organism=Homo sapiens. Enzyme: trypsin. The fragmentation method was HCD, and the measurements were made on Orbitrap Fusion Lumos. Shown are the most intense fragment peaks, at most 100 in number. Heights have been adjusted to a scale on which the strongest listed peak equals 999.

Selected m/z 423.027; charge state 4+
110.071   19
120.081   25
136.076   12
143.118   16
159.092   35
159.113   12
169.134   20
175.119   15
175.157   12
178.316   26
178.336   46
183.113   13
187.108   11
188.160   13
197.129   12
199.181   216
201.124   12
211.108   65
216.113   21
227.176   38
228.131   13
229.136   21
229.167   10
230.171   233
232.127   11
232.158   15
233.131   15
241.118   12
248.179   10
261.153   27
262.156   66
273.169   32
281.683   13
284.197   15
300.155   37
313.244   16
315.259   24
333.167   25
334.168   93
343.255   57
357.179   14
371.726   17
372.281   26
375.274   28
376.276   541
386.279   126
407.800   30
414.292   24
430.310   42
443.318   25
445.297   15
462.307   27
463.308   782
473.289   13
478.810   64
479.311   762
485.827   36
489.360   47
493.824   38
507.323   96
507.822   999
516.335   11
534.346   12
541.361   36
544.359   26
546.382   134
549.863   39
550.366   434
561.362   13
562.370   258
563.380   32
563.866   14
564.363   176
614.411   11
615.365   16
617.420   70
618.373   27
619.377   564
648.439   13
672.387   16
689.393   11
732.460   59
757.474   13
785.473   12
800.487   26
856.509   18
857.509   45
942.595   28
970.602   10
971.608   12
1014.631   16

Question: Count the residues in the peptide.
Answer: Its length is 10 residues.

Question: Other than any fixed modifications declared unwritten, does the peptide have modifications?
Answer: Yes - a TMT 6/10/11-plex tag on the N-terminus, a TMT 6/10/11-plex tag on K3 and a TMT 6/10/11-plex tag on K10.

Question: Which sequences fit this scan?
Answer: [TMT6plex]-LAK[TMT6plex]ADGIVSK[TMT6plex], probability 99%

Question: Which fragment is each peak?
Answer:
159.113  internal-VS-CO
187.108  internal-VS
230.171  intact tag
232.158  y2++
315.259  a1
343.255  b1
357.179  internal-ADGI
376.276  y1
386.279  b3++
414.292  b2
445.297  y2-H2O
463.308  y2
479.311  b5++
507.822  b6++
564.363  b7++
615.365  internal-AK[TMT6plex]AD
1014.631  b6

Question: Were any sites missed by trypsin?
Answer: The sequence shows 1: after K3.

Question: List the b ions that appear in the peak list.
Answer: b1, b2, b3, b5, b6 and b7.

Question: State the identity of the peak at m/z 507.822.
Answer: The peak at m/z 507.822 is assigned to b6++, which represents the first 6 residues (LAKADG), charge 2+.

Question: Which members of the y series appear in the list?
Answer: y1 and y2.